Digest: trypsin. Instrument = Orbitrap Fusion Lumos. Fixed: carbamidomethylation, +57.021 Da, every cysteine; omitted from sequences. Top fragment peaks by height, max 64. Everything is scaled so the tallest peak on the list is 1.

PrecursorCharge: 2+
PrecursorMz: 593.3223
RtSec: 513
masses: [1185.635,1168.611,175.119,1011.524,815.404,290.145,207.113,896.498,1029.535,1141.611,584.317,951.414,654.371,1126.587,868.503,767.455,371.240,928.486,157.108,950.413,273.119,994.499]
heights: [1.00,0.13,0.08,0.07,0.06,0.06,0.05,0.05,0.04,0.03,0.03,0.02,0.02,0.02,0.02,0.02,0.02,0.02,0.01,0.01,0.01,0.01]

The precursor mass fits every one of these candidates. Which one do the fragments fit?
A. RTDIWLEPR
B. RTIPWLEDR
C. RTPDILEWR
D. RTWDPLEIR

B: RTIPWLEDR.

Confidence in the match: confident, 99%
Fragment assignments:
ion	m/z
y1-H2O	157.108
y1	175.119
y2-NH3	273.119
y2	290.145
b3	371.240
parent-H2O++	584.317
b5	654.371
b6	767.455
y6	815.404
a7	868.503
b7	896.498
y7	928.486
b8-NH3	994.499
b8	1011.524
y8	1029.535
parent	1185.635